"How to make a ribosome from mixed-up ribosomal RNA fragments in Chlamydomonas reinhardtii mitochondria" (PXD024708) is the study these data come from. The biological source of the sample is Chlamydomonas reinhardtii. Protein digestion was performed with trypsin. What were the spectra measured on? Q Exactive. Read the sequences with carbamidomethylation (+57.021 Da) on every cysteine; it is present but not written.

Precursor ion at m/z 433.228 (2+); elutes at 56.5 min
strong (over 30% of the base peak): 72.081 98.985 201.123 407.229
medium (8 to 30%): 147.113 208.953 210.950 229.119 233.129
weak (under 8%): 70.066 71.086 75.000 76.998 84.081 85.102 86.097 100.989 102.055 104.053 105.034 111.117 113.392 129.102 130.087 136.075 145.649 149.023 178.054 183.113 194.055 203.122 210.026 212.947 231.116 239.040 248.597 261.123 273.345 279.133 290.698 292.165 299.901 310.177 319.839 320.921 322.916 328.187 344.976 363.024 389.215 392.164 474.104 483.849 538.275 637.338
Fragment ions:
| m/z | ion |
|---|---|
| 147.113 | y1 |
| 310.177 | y2 |
| 407.229 | y3 |
| 538.275 | y4 |
| 637.338 | y5 |
| 229.119 | b2 |
| 328.187 | b3 |
| 129.102 | y1-18 |
| 130.087 | y1-17 |
| 292.165 | y2-18 |
| 261.123 | y4-17(2+) |
| 201.123 | a2 |
| 203.122 | internal-VM-28 |
| 231.116 | internal-VM |
| 392.164 | internal-MPY |
| 70.066 | imm(P) |
| 72.081 | imm(V) |
| 84.081 | imm(K-17) |
| 102.055 | imm(E) |
| 104.053 | imm(M) |
| 136.075 | imm(Y) |
Proposed peptide: VEVMPYK
Probability: 0.99
Modifications: none
Calculated monoisotopic mass: 864.4415 Da
Source protein: Pyruvate dehydrogenase E1 component subunit alpha (CHLRE_07g337650v5, A0A2K3DKC3)
Residues: 37-43